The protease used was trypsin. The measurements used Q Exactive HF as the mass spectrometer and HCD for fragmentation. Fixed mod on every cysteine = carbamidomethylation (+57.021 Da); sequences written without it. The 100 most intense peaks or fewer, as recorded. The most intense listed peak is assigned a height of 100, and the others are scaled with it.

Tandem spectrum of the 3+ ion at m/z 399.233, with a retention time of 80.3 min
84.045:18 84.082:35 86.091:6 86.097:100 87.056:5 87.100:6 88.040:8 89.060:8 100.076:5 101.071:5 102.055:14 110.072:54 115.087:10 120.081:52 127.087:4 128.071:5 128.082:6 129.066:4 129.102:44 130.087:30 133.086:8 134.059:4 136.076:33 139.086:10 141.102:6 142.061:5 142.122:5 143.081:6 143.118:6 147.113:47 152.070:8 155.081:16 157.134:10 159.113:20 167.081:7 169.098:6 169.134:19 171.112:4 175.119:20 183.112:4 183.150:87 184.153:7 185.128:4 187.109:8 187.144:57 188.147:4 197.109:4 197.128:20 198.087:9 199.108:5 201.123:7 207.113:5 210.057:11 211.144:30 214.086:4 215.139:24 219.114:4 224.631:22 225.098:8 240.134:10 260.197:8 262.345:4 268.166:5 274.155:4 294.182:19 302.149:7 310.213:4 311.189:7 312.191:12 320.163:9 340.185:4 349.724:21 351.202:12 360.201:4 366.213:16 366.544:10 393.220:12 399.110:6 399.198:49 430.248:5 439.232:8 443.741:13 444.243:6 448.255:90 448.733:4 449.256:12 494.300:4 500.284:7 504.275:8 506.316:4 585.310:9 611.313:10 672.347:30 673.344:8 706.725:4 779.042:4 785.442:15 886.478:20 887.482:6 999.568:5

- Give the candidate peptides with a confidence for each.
  VPLTLSHPGFK (prob. 99%)

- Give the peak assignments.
  imm K-NH3 84.082; imm L/I 86.097; imm L/I isotope 87.100; imm H 110.072; imm F 120.081; internal PG-CO 127.087; y1-H2O 129.102; y1-NH3 130.087; y1 147.113; internal PG 155.081; a2 169.134; internal LS-H2O 183.112; internal PL-CO 183.150; internal PL-CO isotope 184.153; internal LT-CO 187.144; internal LT-CO isotope 188.147; b2 197.128; internal LS 201.123; internal PL 211.144; internal LT 215.139; y4^2 224.631; internal SH 225.098; y2 294.182; internal PGF 302.149; b3 310.213; internal PLT 312.191; y3 351.202; y10^3 366.213; y10^3 isotope 366.544; y7^2 393.220; y4-H2O 430.248; internal TLSH 439.232; y8^2 443.741; y8^2 isotope 444.243; y4 448.255; y4 isotope 449.256; y9^2 500.284; y5 585.310; y6 672.347; y6 isotope 673.344; y8 886.478; y8 isotope 887.482; y9 999.568